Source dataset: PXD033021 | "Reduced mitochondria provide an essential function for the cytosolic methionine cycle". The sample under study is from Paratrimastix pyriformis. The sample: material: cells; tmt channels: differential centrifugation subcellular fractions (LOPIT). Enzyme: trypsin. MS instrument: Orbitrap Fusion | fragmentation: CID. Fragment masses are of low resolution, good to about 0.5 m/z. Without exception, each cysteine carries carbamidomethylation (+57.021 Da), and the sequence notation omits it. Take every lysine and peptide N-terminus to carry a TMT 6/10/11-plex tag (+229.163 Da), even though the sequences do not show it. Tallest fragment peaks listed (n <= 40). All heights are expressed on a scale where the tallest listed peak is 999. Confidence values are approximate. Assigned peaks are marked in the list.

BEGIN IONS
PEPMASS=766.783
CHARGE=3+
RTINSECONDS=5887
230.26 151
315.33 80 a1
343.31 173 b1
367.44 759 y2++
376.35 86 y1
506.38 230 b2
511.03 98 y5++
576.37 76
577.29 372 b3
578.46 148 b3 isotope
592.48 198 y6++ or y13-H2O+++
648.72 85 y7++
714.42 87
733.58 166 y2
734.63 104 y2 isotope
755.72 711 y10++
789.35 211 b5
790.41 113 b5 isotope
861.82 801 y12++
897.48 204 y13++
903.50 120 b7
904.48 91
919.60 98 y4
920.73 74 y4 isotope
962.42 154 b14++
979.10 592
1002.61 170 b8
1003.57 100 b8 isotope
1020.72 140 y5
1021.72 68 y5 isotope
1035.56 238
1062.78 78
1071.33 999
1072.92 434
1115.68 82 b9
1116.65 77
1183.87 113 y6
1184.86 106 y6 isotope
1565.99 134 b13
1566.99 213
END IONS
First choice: IYAPDGGVIYTADKK
Confidence: 99%
Monoisotopic mass: 2297.3240 Da
Backbone bonds with an ion: 11 of 14
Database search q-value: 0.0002